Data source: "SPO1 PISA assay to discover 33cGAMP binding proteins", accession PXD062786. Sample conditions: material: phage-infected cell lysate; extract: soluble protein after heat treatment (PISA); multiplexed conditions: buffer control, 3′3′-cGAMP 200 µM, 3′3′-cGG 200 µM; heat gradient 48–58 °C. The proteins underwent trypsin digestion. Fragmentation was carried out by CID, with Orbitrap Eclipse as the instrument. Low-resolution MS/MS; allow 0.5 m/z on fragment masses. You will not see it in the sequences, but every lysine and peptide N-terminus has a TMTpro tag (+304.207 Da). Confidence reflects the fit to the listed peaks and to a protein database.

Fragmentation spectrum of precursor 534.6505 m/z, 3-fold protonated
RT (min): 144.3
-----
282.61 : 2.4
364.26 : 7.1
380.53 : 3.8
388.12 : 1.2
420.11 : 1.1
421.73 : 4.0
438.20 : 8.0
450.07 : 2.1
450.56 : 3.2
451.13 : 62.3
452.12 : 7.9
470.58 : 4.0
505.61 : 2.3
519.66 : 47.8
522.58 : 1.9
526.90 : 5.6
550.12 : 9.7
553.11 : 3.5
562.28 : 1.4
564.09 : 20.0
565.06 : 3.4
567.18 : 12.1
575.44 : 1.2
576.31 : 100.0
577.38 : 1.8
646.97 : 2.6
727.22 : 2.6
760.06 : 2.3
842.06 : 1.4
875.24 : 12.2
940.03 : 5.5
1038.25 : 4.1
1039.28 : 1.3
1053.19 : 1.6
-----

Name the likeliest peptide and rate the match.
#1 DINLDYLK: confident

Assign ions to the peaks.
451.13 [y1], 564.09 [y2], 282.61 [y2(2+)], 727.22 [y3], 364.26 [y3(2+)], 421.73 [y4(2+)], 646.97 [b3], 760.06 [b4], 380.53 [b4(2+)], 875.24 [b5], 438.20 [b5(2+)], 1038.25 [b6], 519.66 [b6(2+)], 576.31 [b7(2+)], 567.18 [b7-H2O(2+)], 452.12 [y1 M+1], 565.06 [y2 M+1], 1039.28 [b6 M+1]